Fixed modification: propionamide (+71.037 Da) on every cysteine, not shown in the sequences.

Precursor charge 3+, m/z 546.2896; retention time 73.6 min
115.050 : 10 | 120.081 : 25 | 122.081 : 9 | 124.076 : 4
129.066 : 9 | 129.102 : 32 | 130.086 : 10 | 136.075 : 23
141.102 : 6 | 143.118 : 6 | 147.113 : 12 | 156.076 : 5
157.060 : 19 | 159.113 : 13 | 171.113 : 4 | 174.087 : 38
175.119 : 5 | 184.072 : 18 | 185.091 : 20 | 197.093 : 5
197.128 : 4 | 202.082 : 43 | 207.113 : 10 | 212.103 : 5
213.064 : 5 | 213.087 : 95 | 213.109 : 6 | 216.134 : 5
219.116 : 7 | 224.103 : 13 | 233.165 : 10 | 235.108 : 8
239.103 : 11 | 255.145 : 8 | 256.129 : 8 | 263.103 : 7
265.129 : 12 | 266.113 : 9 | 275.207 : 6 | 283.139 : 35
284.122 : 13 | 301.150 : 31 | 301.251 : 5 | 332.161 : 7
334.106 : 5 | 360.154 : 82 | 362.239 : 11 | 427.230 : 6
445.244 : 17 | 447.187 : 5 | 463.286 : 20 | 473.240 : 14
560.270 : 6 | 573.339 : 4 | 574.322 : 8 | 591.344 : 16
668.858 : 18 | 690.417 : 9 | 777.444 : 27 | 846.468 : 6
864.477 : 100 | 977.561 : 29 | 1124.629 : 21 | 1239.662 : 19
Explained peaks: y8 at 864.48 | internal-PD at 213.09 | internal-PDF at 360.15 | b2 at 202.08 | a2 at 174.09 | b3-H2O at 283.14 | y1-H2O at 129.10 | b3 at 301.15 | y9 at 977.56 | y7 at 777.44 | imm(F) at 120.08 | y10 at 1124.63 | y4 at 463.29 | internal-PD-CO at 185.09 | y11 at 1239.66 | b2-H2O at 184.07 | y12²⁺ at 668.86 | y5 at 591.34 | internal-PDFI at 473.24 | b3-NH3 at 284.12 | y1 at 147.11 | y3 at 362.24 | y1-NH3 at 130.09 | y6 at 690.42 | internal-DF-CO at 235.11 | y5-NH3 at 574.32 | internal-DF at 263.10 | internal-PDFIS at 560.27 | y8-H2O at 846.47 | y2 at 275.21 | internal-SK at 216.13 | y5-H2O at 573.34 | internal-VP at 197.13
Candidate peptides: {"NSVPDFISSVQTSKK": "99%"}
PTMs: none | Chemical formula: C71H117N19O25 | Monoisotopic mass: 1635.8468 Da | Explained intensity: 75% | Bond coverage: 13 of 14 | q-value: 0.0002 | Neutral mass: 1635.847 Da | Residues the ladder does not order: N1-S2

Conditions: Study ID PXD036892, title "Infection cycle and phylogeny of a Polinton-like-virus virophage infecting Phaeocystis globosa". Experimental condition: method: Q Exactive HF. Proteins were digested with trypsin. Fragmentation type: HCD.